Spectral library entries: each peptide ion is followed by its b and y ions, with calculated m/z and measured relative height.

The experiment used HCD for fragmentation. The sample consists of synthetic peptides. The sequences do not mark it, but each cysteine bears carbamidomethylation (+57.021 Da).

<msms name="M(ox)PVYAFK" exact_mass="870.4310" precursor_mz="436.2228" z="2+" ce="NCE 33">
<MZ>147.11 245.10 294.18 344.16 362.71 365.22 507.23 528.28 578.26 627.35 724.40</MZ>
<RelativeIntensity>10000 1477 6855 2068 4006 6523 787 5786 1234 3726 5684</RelativeIntensity>
<assignment>"y1" "b2" "y2" "b3" "y6++" "y3" "b4" "y4" "b5" "y5" "y6"</assignment>
</msms>

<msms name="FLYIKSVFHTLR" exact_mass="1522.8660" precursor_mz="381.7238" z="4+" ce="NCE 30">
<MZ>175.12 261.16 263.66 288.20 337.19 389.25 421.91 430.24 494.29 526.31 550.83 632.36 673.38 772.45 859.48 987.57</MZ>
<RelativeIntensity>4067 2083 2031 1033 2581 5952 2050 2874 10000 5229 2324 1104 4971 2581 8604 1720</RelativeIntensity>
<assignment>"y1" "b2" "y4++" "y2" "y5++" "y3" "y10+++" "y7++" "y8++" "y4" "y9++" "y10++" "y5" "y6" "y7" "y8"</assignment>
</msms>

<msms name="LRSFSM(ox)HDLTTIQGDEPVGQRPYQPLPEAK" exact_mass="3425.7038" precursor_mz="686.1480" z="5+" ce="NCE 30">
<MZ>147.11 218.15 270.19 400.22 438.21 444.25 495.73 527.29 535.27 552.27 602.79 653.32 654.38 663.86 670.34 692.37 709.86 738.36 741.91 773.89 790.43 802.40 854.95 859.91 882.43 912.47 924.43 940.98 990.45 1042.56 1103.53</MZ>
<RelativeIntensity>1298 2661 226 261 318 5186 2014 6099 269 2169 1729 4314 1769 390 331 6802 1906 601 3020 1840 10000 499 745 2212 385 489 1636 1417 440 399 443</RelativeIntensity>
<assignment>"y1" "y2" "b2" "y10+++" "b7++" "y4" "b8++" "y14+++" "b14+++" "b9++" "b10++" "b11++" "y6" "y11++" "y18+++" "y12++" "b12++" "b6" "y13++" "b13++" "y14++" "b14++" "y15++" "b15++" "b23+++" "y16++" "b16++" "y17++" "b8" "y9" "b9"</assignment>
</msms>

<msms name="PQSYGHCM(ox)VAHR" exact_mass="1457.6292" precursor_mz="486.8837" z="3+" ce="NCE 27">
<MZ>175.12 226.12 312.18 313.15 335.65 383.21 395.18 415.67 463.71 482.28 489.18 492.22 538.72 573.75 617.27 629.32 642.77 670.29 681.30 789.35 983.43</MZ>
<RelativeIntensity>1198 2729 512 540 522 1061 1349 812 602 845 392 1399 166 1006 10000 562 416 635 3110 992 214</RelativeIntensity>
<assignment>"y1" "b2" "y2" "b3" "b6++" "y3" "y6++" "b7++" "y7++" "y4" "b8++" "y8++" "b9++" "y9++" "y10++" "y5" "b11++" "b6" "y11++" "y6" "y8"</assignment>
</msms>

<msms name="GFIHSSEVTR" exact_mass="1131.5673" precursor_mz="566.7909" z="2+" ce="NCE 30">
<MZ>175.12 205.10 318.18 375.24 408.20 455.24 464.75 538.28 542.27 591.31 678.34 815.40 857.42 928.48</MZ>
<RelativeIntensity>1020 1978 279 786 10000 1942 2952 370 309 2825 9829 8560 324 1663</RelativeIntensity>
<assignment>"y1" "b2" "b3" "y3" "y7++" "b4" "y8++" "y9++" "b5" "y5" "y6" "y7" "b8" "y8"</assignment>
</msms>

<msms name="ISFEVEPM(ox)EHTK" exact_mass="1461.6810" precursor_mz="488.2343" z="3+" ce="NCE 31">
<MZ>147.11 201.12 248.16 379.68 385.22 477.23 493.73 514.26 576.30 631.79 675.31 758.35 887.39 986.46 1115.50</MZ>
<RelativeIntensity>2720 4912 928 4294 991 714 650 633 603 1064 716 10000 3372 3000 1223</RelativeIntensity>
<assignment>"y1" "b2" "y2" "y6++" "y3" "b4" "y8++" "y4" "b5" "y10++" "y11++" "y6" "y7" "y8" "y9"</assignment>
</msms>

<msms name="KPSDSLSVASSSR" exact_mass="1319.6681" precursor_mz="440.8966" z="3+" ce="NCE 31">
<MZ>157.10 175.12 218.61 226.15 262.15 313.19 349.18 358.18 428.21 436.22 507.25 515.25 606.32 628.33 693.35 715.36 814.43 885.47 893.47</MZ>
<RelativeIntensity>268 1042 122 306 519 187 2327 280 343 6875 10000 2112 1584 1880 1332 3933 1375 177 206</RelativeIntensity>
<assignment>"b3++" "y1" "y4++" "b2" "y2" "b3" "y3" "b7++" "b4" "y4" "y5" "b5" "y6" "b6" "y7" "b7" "b8" "b9" "y9"</assignment>
</msms>

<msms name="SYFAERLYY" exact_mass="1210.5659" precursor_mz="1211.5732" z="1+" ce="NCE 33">
<MZ>251.10 345.14 398.17 469.21 598.25 614.33 743.37 754.35 814.41 867.44 961.48 1030.50 1124.54</MZ>
<RelativeIntensity>3137 516 6973 3882 1915 7417 829 10000 995 2153 922 4165 423</RelativeIntensity>
<assignment>"b2" "y2" "b3" "b4" "b5" "y4" "y5" "b6" "y6" "b7" "y7" "b8" "y8"</assignment>
</msms>

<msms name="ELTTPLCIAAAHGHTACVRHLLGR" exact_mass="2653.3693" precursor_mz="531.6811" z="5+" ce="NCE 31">
<MZ>175.12 243.13 344.18 445.23 459.58 505.27 505.79 528.95 541.31 542.28 552.63 576.31 591.83 602.29 614.00 635.31 660.36 667.34 668.34 688.87 705.04 737.39 757.40 792.92 815.40 828.44 863.96 920.50</MZ>
<RelativeIntensity>480 822 226 834 367 3420 358 1998 383 861 4421 10000 1010 312 5444 540 1672 7114 2462 3784 2062 1664 2214 977 765 1125 1624 462</RelativeIntensity>
<assignment>"y1" "b2" "b3" "b4" "y12+++" "y13+++" "y8++" "y14+++" "y9++" "b5" "y15+++" "y16+++" "y10++" "b17+++" "y17+++" "b18+++" "y11++" "y18+++" "b13++" "y12++" "y19+++" "y20+++" "y13++" "y14++" "b7" "y15++" "y16++" "y17++"</assignment>
</msms>